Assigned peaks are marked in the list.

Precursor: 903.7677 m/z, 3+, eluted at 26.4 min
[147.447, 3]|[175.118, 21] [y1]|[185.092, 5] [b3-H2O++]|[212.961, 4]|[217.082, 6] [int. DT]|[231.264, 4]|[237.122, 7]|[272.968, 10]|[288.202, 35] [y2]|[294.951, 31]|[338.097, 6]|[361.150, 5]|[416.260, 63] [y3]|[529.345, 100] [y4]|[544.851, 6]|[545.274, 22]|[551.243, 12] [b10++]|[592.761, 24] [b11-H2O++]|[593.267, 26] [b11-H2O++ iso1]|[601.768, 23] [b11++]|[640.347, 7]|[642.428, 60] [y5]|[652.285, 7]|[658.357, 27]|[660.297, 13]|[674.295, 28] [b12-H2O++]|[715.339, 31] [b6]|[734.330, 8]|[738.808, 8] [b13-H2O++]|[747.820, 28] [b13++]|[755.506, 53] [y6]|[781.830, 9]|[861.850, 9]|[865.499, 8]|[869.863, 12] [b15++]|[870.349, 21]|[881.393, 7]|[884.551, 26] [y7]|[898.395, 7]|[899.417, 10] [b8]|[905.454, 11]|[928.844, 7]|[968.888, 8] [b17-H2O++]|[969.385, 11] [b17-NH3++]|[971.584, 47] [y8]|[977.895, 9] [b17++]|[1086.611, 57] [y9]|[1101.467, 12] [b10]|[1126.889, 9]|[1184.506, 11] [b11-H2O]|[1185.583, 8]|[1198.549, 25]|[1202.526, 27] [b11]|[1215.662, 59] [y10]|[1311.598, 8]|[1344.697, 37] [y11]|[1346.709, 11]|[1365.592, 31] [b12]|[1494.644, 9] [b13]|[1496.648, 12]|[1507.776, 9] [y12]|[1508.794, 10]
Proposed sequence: [+42.0106]-TDKGRDPSSDTYEEDSELLLQIR
Posterior probability: 0.98
Modifications: acetylation on the N-terminus
Elemental formula: C113H181N31O46
Theoretical neutral mass: 2708.2777 Da
Error: +1.3 ppm
Neutral mass: 2708.281 Da
Order not shown by the fragments: T1-D6, P7-S8, S9-D10

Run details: Origin (species): Homo sapiens. Sample details: run type: fraction series; strain: Jurkat; material: cell lysate; extract: ubiquitinated peptides (COFRADIC enrichment); method: Q Exactive. Proteins were subjected to digestion with trypsin. The method of fragmentation was HCD.